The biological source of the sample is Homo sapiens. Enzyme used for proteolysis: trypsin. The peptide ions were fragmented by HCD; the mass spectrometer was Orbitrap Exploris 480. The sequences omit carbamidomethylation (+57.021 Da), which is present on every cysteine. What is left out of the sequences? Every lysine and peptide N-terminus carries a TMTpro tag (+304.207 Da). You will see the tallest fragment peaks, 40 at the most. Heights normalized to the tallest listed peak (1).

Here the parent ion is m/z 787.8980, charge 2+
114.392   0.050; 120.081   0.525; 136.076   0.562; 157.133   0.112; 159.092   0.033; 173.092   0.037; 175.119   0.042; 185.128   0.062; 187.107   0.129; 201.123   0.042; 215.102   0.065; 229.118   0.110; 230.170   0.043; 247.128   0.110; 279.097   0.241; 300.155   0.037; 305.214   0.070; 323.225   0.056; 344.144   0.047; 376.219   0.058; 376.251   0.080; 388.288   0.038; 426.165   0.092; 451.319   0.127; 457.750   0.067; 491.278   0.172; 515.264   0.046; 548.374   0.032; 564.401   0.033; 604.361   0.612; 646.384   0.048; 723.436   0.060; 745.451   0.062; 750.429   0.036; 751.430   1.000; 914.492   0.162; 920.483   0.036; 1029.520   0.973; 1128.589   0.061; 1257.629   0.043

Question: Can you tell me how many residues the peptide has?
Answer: A total of 11 residues.

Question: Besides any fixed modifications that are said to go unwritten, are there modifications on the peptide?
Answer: Nope.

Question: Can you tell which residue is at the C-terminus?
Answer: D, aspartate.

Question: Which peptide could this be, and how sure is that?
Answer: ADLFYDVEALD - firm, 99%

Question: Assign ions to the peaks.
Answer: 120.081 [immonium F], 136.076 [immonium Y], 157.133 [int AL-CO], 185.128 [int AL], 187.107 [int DV-CO], 215.102 [int DV], 229.118 [y2-H2O], 247.128 [y2], 279.097 [int YD], 300.155 [y3-H2O], 305.214 [cleaved tag], 344.144 [int DVE], 376.251 [b1], 426.165 [int FYD], 491.278 [b2], 604.361 [b3], 723.436 [a4], 751.430 [b4], 914.492 [b5], 1029.520 [b6], 1128.589 [b7], 1257.629 [b8]

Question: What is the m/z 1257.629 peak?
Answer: Ion b8 is the peak at m/z 1257.629: the first 8 residues (ADLFYDVE), charge 1+.

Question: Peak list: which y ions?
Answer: y2.

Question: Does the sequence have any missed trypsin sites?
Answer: There are none.